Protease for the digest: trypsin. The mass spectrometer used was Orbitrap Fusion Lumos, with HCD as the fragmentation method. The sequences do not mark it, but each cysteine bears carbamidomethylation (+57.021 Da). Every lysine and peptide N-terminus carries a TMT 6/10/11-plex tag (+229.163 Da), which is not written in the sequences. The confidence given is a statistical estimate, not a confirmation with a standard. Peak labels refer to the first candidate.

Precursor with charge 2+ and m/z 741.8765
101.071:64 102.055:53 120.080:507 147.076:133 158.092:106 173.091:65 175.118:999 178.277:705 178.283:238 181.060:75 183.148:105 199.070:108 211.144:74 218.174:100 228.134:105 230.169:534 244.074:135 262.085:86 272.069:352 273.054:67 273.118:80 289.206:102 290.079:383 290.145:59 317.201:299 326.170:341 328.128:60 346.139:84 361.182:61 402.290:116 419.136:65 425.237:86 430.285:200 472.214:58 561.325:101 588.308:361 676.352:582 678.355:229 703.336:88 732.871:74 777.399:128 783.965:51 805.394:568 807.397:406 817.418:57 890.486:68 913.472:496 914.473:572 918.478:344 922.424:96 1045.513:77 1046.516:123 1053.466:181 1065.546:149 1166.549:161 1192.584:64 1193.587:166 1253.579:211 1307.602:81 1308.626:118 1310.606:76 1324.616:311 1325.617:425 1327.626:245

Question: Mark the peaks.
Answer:
175.118  y1
290.145  y2
678.355  y5
807.397  y6
922.424  y7
1053.466  y8
1166.549  y9
317.201  b1
430.285  b2
561.325  b3
676.352  b4
805.394  b5
918.478  b6
1065.546  b7
1308.626  b9
158.092  y1-NH3
273.118  y2-NH3
289.206  a1
402.290  a2
777.399  a5
890.486  a6
732.871  precursor-H2O 2+
101.071  Imm-Q
102.055  Imm-E
120.080  Imm-F
230.169  intact tag

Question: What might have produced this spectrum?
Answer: SIMDELFQDR
Posterior probability: 0.99

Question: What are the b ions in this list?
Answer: b1, b2, b3, b4, b5, b6, b7 and b9.

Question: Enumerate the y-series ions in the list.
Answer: y1, y2, y5, y6, y7, y8 and y9.

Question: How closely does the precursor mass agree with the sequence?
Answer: Since the calculated m/z is 741.8766, the error works out to -0.2 ppm.